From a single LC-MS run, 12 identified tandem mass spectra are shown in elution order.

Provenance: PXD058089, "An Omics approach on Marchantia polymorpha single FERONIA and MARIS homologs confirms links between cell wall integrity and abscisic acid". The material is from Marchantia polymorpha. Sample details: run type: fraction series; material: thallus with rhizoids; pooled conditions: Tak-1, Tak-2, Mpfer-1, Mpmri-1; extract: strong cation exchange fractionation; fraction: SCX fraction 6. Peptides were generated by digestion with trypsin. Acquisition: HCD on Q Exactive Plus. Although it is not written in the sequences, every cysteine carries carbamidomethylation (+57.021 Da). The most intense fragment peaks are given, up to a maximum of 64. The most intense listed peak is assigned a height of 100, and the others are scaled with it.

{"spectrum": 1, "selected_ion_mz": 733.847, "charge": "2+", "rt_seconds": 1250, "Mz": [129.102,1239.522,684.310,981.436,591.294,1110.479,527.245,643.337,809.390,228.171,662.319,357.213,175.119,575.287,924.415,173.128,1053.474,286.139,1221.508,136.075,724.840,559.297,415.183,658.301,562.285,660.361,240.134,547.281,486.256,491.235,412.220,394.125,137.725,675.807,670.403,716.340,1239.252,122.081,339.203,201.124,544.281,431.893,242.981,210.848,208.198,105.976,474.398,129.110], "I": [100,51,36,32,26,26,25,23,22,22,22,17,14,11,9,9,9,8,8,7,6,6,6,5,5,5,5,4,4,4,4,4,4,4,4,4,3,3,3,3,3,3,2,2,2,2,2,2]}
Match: VKEEGDFSGGSQAR
Confidence in the match: confident
Peak assignments: 1239.522 -> y12, 684.310 -> y13++, 981.436 -> y10, 1110.479 -> y11, 809.390 -> y8, 228.171 -> b2, 662.319 -> y7, 357.213 -> b3, 175.119 -> y1, 575.287 -> y6, 924.415 -> y9, 1221.508 -> y12-H2O, 724.840 -> parent-H2O++, 658.301 -> b6, 486.256 -> b4, 339.203 -> b3-H2O

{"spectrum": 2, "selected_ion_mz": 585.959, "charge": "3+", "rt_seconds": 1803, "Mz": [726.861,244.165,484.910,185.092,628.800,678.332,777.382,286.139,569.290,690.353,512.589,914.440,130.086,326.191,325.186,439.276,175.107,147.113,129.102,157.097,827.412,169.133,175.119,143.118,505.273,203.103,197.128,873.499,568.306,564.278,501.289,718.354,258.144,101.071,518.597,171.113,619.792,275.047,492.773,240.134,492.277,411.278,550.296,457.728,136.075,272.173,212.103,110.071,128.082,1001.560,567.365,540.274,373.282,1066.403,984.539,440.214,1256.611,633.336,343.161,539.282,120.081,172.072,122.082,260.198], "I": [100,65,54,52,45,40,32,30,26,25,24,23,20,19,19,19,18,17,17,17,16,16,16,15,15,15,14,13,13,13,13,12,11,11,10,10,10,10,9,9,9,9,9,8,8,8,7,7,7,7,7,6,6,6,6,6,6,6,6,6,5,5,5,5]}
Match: TTTPVENVSHGQGSSVR
Confidence in the match: confident
Peak assignments: 726.861 -> y14++, 484.910 -> y14+++, 185.092 -> b2-H2O, 628.800 -> y12++, 678.332 -> y13++, 777.382 -> y15++, 286.139 -> b3-H2O, 690.353 -> y7, 914.440 -> y9, 175.107 -> a2, 827.412 -> y8, 169.133 -> internal PV-CO, 175.119 -> y1, 505.273 -> y5, 203.103 -> b2, 197.128 -> internal PV, 564.278 -> y11++, 718.354 -> y14-NH3++, 101.071 -> imm(Q), 518.597 -> y15+++, 619.792 -> y12-H2O++, 457.728 -> y9++, 110.071 -> imm(H), 440.214 -> internal PVEN, 1256.611 -> y12, 633.336 -> y6, 343.161 -> internal VEN, 539.282 -> internal PVENV

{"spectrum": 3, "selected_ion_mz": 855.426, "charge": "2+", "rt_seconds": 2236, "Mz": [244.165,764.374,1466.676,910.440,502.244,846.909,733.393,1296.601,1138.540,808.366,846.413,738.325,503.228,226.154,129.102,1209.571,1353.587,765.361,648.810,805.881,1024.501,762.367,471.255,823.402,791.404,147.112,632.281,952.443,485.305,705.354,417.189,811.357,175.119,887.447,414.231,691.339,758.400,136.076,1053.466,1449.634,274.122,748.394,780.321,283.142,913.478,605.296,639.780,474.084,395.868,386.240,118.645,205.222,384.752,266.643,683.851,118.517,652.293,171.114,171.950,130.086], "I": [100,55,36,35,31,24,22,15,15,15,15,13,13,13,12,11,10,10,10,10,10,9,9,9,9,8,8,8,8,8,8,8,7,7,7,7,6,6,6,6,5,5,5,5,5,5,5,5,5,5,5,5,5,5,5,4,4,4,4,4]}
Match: VSNLSANHESGEAGLPK
Confidence in the match: confident
Peak assignments: 244.165 -> y2, 1466.676 -> b15, 846.909 -> parent-NH3++, 1296.601 -> y13, 1138.540 -> y11, 846.413 -> parent-H2O++, 226.154 -> y2-H2O, 129.102 -> y1-H2O, 1209.571 -> y12, 1353.587 -> b14, 648.810 -> y13++, 805.881 -> y16++, 1024.501 -> y10, 762.367 -> y15++, 823.402 -> b8, 147.112 -> y1, 952.443 -> b9, 485.305 -> y5, 705.354 -> y14++, 887.447 -> y9, 414.231 -> b4, 758.400 -> y8, 1449.634 -> b15-NH3, 283.142 -> b3-H2O, 605.296 -> y12++, 639.780 -> b13-H2O++, 386.240 -> a4, 130.086 -> y1-NH3

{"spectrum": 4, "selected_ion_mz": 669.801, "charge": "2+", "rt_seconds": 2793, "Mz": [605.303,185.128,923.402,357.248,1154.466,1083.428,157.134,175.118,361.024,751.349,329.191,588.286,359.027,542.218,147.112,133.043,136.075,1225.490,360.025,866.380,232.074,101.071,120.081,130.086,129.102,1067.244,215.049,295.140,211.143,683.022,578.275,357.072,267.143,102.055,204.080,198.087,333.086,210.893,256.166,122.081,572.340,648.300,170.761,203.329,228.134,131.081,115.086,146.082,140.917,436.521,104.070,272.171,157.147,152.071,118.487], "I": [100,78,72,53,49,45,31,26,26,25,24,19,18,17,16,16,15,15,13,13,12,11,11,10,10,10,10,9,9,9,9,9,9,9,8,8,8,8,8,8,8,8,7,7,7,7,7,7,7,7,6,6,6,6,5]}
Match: IAACGDYCVGPR
Confidence in the match: confident
Peak assignments: 185.128 -> b2, 923.402 -> y8, 1154.466 -> y10, 1083.428 -> y9, 157.134 -> a2, 175.118 -> y1, 751.349 -> y6, 329.191 -> y3, 588.286 -> y5, 542.218 -> y9++, 133.043 -> imm(C(cam)), 136.075 -> imm(Y), 1225.490 -> y11, 866.380 -> y7, 232.074 -> internal AC, 204.080 -> internal AC-CO, 333.086 -> internal CGD, 256.166 -> b3, 272.171 -> y2

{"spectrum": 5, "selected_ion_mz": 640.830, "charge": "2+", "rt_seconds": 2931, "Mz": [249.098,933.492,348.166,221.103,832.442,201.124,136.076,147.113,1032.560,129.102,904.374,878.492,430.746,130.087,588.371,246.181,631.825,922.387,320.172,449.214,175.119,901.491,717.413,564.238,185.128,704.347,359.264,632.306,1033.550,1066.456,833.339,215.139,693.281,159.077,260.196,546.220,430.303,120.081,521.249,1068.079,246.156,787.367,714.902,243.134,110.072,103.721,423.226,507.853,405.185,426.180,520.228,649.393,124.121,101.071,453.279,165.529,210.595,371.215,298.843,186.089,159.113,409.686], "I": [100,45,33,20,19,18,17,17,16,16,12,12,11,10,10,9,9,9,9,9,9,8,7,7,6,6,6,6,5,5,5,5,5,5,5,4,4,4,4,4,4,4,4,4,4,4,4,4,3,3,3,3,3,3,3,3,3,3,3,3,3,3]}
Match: (-17.03)-QHVTDEGTALVK
Confidence in the match: confident
Peak assignments: 249.098 -> b2, 933.492 -> y9, 348.166 -> b3, 221.103 -> a2, 832.442 -> y8, 201.124 -> internal VT, 147.113 -> y1, 1032.560 -> y10, 129.102 -> y1-H2O, 904.374 -> b9-H2O, 130.087 -> y1-NH3, 588.371 -> y6, 246.181 -> y2, 631.825 -> parent-H2O++, 922.387 -> b9, 320.172 -> a3, 449.214 -> b4, 717.413 -> y7, 564.238 -> b5, 185.128 -> internal AL, 359.264 -> y3, 833.339 -> b8-H2O, 693.281 -> b6, 159.077 -> internal GT, 430.303 -> y4, 110.072 -> imm(H), 426.180 -> b8++, 101.071 -> imm(Q)

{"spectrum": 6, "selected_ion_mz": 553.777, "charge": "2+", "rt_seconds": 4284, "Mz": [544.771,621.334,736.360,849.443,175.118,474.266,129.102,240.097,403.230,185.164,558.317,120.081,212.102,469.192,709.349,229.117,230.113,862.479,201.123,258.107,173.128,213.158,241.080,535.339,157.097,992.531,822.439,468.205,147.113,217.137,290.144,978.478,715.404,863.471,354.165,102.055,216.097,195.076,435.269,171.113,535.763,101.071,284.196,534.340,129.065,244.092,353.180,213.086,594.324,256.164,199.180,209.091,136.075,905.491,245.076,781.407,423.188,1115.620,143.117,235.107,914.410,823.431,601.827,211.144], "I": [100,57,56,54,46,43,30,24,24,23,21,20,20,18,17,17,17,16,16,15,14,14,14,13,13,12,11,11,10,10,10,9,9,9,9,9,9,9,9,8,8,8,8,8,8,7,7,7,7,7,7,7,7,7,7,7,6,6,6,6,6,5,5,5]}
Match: QELDFALDR
Confidence in the match: confident
Peak assignments: 544.771 -> parent-H2O++, 621.334 -> y5, 736.360 -> y6, 849.443 -> y7, 175.118 -> y1, 474.266 -> y4, 240.097 -> b2-H2O, 403.230 -> y3, 120.081 -> imm(F), 469.192 -> b4-NH3, 229.117 -> internal LD, 230.113 -> a2, 201.123 -> internal LD-CO, 258.107 -> b2, 241.080 -> b2-NH3, 468.205 -> b4-H2O, 290.144 -> y2, 978.478 -> y8, 354.165 -> b3-NH3, 102.055 -> imm(E), 101.071 -> a1, 353.180 -> b3-H2O

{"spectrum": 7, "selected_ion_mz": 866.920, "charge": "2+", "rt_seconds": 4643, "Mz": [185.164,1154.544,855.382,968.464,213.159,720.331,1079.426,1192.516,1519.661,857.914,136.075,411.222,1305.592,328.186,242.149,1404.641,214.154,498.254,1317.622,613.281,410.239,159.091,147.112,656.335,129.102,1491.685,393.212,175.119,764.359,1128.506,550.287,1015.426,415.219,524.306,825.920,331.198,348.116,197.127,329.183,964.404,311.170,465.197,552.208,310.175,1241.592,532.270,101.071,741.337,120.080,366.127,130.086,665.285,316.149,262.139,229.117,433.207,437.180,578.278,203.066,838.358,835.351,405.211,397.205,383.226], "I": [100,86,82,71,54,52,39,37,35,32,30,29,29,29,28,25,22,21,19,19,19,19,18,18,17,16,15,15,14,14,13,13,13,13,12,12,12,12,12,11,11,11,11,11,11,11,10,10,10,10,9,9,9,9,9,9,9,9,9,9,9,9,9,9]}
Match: QLSVLLDEDPATM(+15.99)ER
Confidence in the match: fairly confident
Peak assignments: 720.331 -> y6, 1079.426 -> y9, 1192.516 -> y10, 857.914 -> parent-H2O++, 411.222 -> b4-NH3, 1305.592 -> y11, 242.149 -> b2, 1404.641 -> y12, 214.154 -> a2, 410.239 -> b4-H2O, 656.335 -> y6-CH4SO, 1491.685 -> y13, 175.119 -> y1, 1128.506 -> y10-CH4SO, 1015.426 -> y9-CH4SO, 524.306 -> b5-NH3, 329.183 -> b3, 964.404 -> y8, 311.170 -> b3-H2O, 1241.592 -> y11-CH4SO, 101.071 -> a1, 835.351 -> y7

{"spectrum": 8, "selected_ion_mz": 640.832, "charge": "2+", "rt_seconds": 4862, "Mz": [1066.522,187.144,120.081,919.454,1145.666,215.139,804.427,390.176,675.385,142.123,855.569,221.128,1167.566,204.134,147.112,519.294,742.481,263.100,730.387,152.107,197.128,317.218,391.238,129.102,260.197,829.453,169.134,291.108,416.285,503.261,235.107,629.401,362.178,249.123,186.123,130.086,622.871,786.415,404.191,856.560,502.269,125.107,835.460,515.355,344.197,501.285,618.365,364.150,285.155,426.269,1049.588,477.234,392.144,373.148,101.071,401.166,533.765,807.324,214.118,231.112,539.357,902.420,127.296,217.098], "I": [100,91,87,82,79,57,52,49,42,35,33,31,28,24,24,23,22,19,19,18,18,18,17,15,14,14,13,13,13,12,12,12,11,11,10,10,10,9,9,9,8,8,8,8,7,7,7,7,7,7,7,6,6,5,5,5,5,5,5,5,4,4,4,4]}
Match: LTFDEGVQMLK
Confidence in the match: confident
Peak assignments: 1066.522 -> y9, 187.144 -> a2, 120.081 -> imm(F), 919.454 -> y8, 215.139 -> b2, 804.427 -> y7, 675.385 -> y6, 221.128 -> internal TF-CO, 1167.566 -> y10, 147.112 -> y1, 519.294 -> y4, 263.100 -> internal FD, 197.128 -> b2-H2O, 391.238 -> y3, 129.102 -> y1-H2O, 260.197 -> y2, 235.107 -> internal FD-CO, 249.123 -> internal TF, 130.086 -> y1-NH3, 786.415 -> y7-H2O, 502.269 -> y4-NH3, 344.197 -> b3-H2O, 501.285 -> y4-H2O, 618.365 -> y5, 364.150 -> internal TFD, 285.155 -> internal GVQ, 477.234 -> b4, 392.144 -> internal FDE, 101.071 -> imm(Q), 401.166 -> internal DEGV, 533.765 -> y9++, 231.112 -> internal TF-H2O, 902.420 -> y8-NH3

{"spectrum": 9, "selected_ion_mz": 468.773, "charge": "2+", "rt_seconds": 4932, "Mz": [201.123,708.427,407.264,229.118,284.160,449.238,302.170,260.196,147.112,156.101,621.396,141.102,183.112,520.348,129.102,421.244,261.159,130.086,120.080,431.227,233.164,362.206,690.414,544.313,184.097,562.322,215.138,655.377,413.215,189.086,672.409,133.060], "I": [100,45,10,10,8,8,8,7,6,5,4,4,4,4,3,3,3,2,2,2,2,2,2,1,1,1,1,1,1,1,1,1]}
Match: DISTIFLK
Confidence in the match: confident
Peak assignments: 201.123 -> a2, 708.427 -> y6, 407.264 -> y3, 229.118 -> b2, 284.160 -> internal IST-H2O, 449.238 -> internal STIF, 302.170 -> internal IST, 260.196 -> y2, 147.112 -> y1, 621.396 -> y5, 520.348 -> y4, 129.102 -> y1-H2O, 261.159 -> internal IF, 130.086 -> y1-NH3, 120.080 -> imm(F), 233.164 -> internal IF-CO, 362.206 -> internal TIF, 690.414 -> y6-H2O, 215.138 -> internal TI, 189.086 -> internal ST

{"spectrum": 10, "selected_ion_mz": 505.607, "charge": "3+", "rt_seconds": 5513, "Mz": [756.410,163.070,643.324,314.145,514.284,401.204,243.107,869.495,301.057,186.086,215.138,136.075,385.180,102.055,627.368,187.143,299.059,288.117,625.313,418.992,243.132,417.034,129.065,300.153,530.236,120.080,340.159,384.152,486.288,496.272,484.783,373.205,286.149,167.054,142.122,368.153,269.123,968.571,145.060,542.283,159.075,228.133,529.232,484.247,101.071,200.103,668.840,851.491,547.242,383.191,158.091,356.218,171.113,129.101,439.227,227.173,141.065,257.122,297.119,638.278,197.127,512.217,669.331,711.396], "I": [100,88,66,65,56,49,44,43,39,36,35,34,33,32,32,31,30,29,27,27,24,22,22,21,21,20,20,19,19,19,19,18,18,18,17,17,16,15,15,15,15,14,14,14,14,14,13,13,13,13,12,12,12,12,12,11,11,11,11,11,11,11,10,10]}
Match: ITGEILEIVAGANASG
Confidence in the match: confident
Peak assignments: 756.410 -> b7, 163.070 -> y2, 314.145 -> internal AGAN, 514.284 -> b5, 401.204 -> b4, 243.107 -> internal GAN, 869.495 -> b8, 215.138 -> b2, 102.055 -> imm(E), 627.368 -> b6, 187.143 -> a2, 288.117 -> internal TGE, 300.153 -> internal GEI, 486.288 -> a5, 496.272 -> b5-H2O, 373.205 -> a4, 968.571 -> b9, 145.060 -> y2-H2O, 228.133 -> internal VAG, 529.232 -> y7-H2O, 200.103 -> internal AGA, 851.491 -> b8-H2O, 547.242 -> y7, 383.191 -> b4-H2O, 356.218 -> internal EIL, 257.122 -> internal ANA, 197.127 -> b2-H2O

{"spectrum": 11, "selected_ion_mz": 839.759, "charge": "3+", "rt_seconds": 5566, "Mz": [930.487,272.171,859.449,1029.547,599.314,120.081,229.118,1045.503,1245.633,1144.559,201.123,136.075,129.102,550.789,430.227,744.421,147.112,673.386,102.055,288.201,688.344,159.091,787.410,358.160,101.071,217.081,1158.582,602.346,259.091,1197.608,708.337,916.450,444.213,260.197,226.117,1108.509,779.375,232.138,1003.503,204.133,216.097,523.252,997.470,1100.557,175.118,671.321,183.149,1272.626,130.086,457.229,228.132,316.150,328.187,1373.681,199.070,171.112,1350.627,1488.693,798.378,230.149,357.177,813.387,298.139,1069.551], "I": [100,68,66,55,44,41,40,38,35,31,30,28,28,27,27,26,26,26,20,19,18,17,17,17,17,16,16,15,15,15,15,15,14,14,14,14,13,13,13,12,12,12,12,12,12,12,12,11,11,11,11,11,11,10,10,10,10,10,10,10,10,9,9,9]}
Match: TKTEVEVEEVQSEVADAANDLLK
Confidence in the match: confident
Peak assignments: 930.487 -> y9, 859.449 -> y8, 1029.547 -> y10, 229.118 -> internal EV, 1045.503 -> b9, 1245.633 -> y12, 1144.559 -> b10, 201.123 -> internal EV-CO, 129.102 -> y1-H2O, 430.227 -> y8++, 744.421 -> y7, 147.112 -> y1, 673.386 -> y6, 102.055 -> imm(E), 688.344 -> b6, 787.410 -> b7, 358.160 -> internal EVE, 101.071 -> imm(Q), 217.081 -> internal SE, 1158.582 -> y11, 602.346 -> y5, 259.091 -> internal EE, 916.450 -> b8, 260.197 -> y2, 216.097 -> internal QS, 523.252 -> b9++, 671.321 -> b6-NH3, 1272.626 -> b11, 130.086 -> y1-NH3, 457.229 -> y9-NH3++, 228.132 -> internal VQ, 316.150 -> internal SEV, 328.187 -> y6-H2O++, 1373.681 -> y13, 199.070 -> internal SE-H2O, 171.112 -> internal VA, 1488.693 -> b13, 230.149 -> b2, 357.177 -> internal EVQ, 298.139 -> internal SEV-H2O

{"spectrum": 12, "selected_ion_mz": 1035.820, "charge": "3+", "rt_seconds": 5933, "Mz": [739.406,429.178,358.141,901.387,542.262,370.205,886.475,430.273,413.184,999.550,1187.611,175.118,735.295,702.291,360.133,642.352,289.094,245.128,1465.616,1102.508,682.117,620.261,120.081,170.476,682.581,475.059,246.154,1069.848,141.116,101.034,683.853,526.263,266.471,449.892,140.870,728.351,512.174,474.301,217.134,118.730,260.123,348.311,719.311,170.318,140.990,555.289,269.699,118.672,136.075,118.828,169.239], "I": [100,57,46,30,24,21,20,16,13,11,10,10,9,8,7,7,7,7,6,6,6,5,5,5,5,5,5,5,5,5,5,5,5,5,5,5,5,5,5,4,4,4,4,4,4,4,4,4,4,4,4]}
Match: QVM(+15.99)ALCQAPFLMDDPNAGMLFPPDAIAR
Confidence in the match: fairly confident
Peak assignments: 739.406 -> y7, 429.178 -> b4-NH3, 358.141 -> b3-NH3, 901.387 -> b8-NH3, 542.262 -> b5-NH3, 370.205 -> y7++, 886.475 -> y8, 430.273 -> y4, 999.550 -> y9, 1187.611 -> y11, 175.118 -> y1, 702.291 -> b6-NH3, 360.133 -> internal CQA, 642.352 -> y6, 289.094 -> internal CQ, 245.128 -> internal PF, 120.081 -> imm(F), 246.154 -> y2, 217.134 -> internal PF-CO, 719.311 -> b6